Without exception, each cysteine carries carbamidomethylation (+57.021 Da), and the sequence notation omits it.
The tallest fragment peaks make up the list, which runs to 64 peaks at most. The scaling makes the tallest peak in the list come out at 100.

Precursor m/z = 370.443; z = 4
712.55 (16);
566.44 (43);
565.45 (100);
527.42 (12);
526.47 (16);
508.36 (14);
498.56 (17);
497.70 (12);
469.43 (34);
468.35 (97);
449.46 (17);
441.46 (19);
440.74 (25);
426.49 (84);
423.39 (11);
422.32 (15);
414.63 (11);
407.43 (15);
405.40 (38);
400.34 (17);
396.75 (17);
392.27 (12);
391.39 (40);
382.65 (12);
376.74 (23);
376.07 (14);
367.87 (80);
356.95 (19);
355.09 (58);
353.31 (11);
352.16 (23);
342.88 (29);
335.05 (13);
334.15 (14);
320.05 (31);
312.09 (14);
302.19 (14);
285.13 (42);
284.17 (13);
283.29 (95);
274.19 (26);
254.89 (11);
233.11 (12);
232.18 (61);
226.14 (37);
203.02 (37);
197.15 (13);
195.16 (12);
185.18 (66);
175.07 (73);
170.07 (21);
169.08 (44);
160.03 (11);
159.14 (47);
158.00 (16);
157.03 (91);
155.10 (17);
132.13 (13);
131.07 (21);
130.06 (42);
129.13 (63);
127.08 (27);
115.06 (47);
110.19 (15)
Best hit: SDGPKKDWPVHGR
Chance of being right: 0.99
Chemical formula: C65H99N21O19
Theoretical neutral mass: 1477.7426 Da
Backbone bonds with an ion: 4 of 12
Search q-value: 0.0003
Neutral mass: 1477.743 Da
Peak identities: 110.19 H immonium, 159.14 W immonium, 175.07 y1 or a2, 185.18 y3^2 or b2-H2O, 203.02 b2, 232.18 y2, 352.16 y3-NH3, 426.49 y11^3, 468.35 y4, 469.43 y4 iso1, 565.45 y5, 566.44 y5 iso1

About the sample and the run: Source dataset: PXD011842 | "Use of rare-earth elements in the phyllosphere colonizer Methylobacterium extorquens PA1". Species of origin: Methylorubrum extorquens PA1. Experimental condition: strain: PA1; material: bacterial cells. Digestion: trypsin. The instrument was Orbitrap Fusion, and the fragmentation method was HCD. Fragment masses are of low resolution, good to about 0.5 m/z.